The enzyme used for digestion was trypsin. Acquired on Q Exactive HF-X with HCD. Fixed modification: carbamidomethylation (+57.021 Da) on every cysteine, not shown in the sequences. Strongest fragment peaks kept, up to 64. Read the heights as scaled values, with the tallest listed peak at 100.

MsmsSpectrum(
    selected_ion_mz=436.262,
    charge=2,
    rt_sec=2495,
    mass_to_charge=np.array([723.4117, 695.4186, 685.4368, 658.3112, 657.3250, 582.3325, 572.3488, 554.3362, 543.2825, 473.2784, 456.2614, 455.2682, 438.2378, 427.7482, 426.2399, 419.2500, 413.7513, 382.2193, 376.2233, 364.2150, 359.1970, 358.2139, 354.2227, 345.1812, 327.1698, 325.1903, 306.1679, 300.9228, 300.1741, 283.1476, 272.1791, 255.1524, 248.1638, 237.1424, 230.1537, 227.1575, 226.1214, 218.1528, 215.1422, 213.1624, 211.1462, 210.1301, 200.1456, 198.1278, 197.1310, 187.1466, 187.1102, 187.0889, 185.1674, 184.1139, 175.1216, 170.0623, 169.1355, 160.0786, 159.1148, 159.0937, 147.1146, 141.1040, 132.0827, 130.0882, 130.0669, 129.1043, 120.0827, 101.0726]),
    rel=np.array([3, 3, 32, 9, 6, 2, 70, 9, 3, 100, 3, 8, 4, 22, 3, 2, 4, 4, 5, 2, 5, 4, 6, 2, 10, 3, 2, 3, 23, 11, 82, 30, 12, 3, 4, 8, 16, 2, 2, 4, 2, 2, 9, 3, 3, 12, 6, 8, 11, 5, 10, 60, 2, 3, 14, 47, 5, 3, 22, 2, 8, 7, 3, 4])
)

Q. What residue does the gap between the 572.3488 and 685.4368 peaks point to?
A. Delta = 113.0880; match: leucine or isoleucine (L/I) (residue mass 113.0841).

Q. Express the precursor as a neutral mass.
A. Subtract 1.00728 from the m/z and multiply the result by 2: 870.509 Da.

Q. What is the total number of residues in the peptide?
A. 7 residues in total.

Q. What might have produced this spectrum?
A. WIVPQTK 99%

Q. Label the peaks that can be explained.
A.
m/z 101.07: imm. Q
m/z 129.10: y1-H2O
m/z 130.09: y1-NH3
m/z 147.11: y1
m/z 159.09: imm. W
m/z 169.14: int VP-CO
m/z 185.17: int IV-CO
m/z 197.13: int VP
m/z 198.13: int PQ-CO
m/z 213.16: int IV
m/z 226.12: int PQ
m/z 230.15: y2-H2O
m/z 237.14: y4(2+)
m/z 248.16: y2
m/z 272.18: a2
m/z 300.17: b2
m/z 325.19: int VPQ
m/z 327.17: int PQT
m/z 358.21: y3-H2O
m/z 359.20: y3-NH3
m/z 376.22: y3
m/z 426.24: int VPQT
m/z 427.75: p-NH3(2+)
m/z 455.27: y4-H2O
m/z 473.28: y4
m/z 554.34: y5-H2O
m/z 572.35: y5
m/z 685.44: y6

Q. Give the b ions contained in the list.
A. b2.